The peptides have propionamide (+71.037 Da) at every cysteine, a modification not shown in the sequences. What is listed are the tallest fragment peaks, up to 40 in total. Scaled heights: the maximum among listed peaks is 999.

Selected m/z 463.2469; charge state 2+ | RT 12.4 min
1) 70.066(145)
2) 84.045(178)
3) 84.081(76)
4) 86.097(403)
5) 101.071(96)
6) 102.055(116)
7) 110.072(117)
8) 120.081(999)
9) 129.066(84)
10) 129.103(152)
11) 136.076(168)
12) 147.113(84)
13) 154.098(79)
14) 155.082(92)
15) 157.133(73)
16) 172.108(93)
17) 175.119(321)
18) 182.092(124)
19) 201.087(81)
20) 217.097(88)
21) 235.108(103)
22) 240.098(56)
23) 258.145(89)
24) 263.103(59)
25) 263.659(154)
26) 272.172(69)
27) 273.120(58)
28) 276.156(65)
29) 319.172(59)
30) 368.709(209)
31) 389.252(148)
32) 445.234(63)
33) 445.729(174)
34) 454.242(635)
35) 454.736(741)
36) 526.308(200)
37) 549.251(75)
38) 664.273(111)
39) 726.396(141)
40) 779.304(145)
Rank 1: QAAEHTLR
Conf.: strong, 95%
Theoretical neutral mass: 924.4777 Da
Mass error: +1.6 ppm
Share of listed intensity explained: 52%
Bonds covered: 4 of 7
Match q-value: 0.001
From protein: Ubiquitin-like modifier-activating enzyme 5 (UBA5, A7MAZ3)
Position in protein: 129-136
Protein's organism: Bos taurus
Measured neutral mass: 924.479 Da
Cleavage: one end was not made by the enzyme
Order not shown by the fragments: Q1-A2, A3-E4, T6-L7
Fragment ions: [(84.045, "Imm-E-H2O"), (86.097, "Imm-L/I"), (101.071, "a1"), (102.055, "Imm-E"), (110.072, "Imm-H"), (172.108, "a2"), (175.119, "y1"), (182.092, "b2-H2O"), (201.087, "internal-AE"), (263.659, "y4++"), (319.172, "y5-H2O++"), (389.252, "y3"), (454.242, "precursor-H2O++"), (454.736, "precursor-NH3++"), (526.308, "y4"), (726.396, "y6")]

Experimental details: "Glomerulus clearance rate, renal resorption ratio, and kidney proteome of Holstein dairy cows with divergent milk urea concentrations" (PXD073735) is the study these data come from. The sample under study is from Bos taurus. The proteins had been digested by trypsin. Measured on Q Exactive HF.